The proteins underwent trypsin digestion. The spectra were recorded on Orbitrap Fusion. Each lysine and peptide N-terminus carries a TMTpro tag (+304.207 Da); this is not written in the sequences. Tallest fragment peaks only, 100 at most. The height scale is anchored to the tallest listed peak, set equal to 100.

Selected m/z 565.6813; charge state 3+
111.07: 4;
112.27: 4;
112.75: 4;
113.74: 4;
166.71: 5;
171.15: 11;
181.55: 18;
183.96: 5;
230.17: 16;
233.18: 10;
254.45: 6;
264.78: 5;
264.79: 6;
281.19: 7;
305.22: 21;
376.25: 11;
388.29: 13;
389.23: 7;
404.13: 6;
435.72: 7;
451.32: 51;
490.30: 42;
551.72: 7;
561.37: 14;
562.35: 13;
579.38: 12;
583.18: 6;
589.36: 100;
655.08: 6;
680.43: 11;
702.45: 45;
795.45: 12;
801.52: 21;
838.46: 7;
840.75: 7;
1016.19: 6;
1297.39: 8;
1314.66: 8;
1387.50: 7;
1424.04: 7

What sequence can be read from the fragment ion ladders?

Neutral mass 1694.022 Da (precursor m/z 565.6813, 3+).

Beginning at water plus a proton (19.018), read the y ions from the C-terminus:
y1 451.32: +432.30 = K(+304.21)
y2 579.38: +128.06 = Q
y3 680.43: +101.05 = T
y4 795.45: +115.02 = D
From the final y ion to the whole peptide (MH+): 899.58 = a gap, perhaps K(+304.21) + Y, after taking off the terminal +304.21

Here is the b series, read from the N-terminus and starting from a proton (1.007):
b1 376.25: +375.24 = A with the terminal +304.21
b2 490.30: +114.05 = N
b3 589.36: +99.06 = V
b4 702.45: +113.09 = L/I
b5 801.52: +99.07 = V

Given the precursor mass, the b ion at 801.52 and the y ion at 795.45 break bonds that are 99.07 apart: V

Match: ANVIVVDTQK, calculated mass 1694.022 Da. The steps do not tell L from I, so the letters chosen there are not shown by the ladders.

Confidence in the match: very strong
Assigned peaks: b3 589.36, y1 451.32, b4 702.45, b2 490.30, b5 801.52, intact tag 305.22, a3 561.37, y2-NH3 562.35, y2 579.38, y4 795.45, y3 680.43, b1 376.25, y4-H2O 2+ 389.23